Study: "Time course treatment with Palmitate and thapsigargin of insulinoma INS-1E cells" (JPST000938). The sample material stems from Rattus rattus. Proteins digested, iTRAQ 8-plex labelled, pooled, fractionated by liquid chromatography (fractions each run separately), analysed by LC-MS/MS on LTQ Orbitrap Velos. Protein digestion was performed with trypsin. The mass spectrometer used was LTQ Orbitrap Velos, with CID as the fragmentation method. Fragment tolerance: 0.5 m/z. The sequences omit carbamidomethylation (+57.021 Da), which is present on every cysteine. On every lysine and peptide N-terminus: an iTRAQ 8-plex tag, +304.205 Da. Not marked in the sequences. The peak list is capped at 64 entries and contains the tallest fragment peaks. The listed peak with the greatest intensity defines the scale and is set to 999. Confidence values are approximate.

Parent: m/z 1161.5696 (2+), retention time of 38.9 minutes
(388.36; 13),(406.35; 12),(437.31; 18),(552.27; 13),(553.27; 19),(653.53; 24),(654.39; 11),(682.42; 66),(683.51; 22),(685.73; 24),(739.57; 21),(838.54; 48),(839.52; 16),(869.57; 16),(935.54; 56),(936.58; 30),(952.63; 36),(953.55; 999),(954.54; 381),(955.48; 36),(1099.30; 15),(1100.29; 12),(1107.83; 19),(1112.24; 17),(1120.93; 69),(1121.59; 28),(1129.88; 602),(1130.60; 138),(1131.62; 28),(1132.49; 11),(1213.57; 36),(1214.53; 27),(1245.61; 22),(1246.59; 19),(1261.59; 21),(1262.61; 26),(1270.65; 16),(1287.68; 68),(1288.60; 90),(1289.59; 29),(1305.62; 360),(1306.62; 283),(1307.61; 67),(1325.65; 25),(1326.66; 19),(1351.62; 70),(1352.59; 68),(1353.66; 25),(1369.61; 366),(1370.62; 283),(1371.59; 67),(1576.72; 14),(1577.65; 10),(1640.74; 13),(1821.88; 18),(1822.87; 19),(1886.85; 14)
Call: TFEGVDPQTTSM[+15.9949]RDVYR (confidence 99%)
Explained intensity: 50%
Measured neutral mass: 2321.125 Da
Order not fixed by the main ion series: F2-E3, P7-D14, V15-R17
What each peak is:
m/z 406.35: b1
m/z 437.31: y3
m/z 682.42: b3
m/z 683.51: b3 isotope
m/z 739.57: b4
m/z 838.54: b5
m/z 839.52: b5 isotope
m/z 935.54: b6-H2O
m/z 936.58: b6-H2O isotope
m/z 953.55: b6
m/z 954.54: b6 isotope
m/z 1261.59: b9-H2O
m/z 1262.61: b9-NH3
m/z 1351.62: y11-H2O
m/z 1369.61: y11
m/z 1370.62: y11 isotope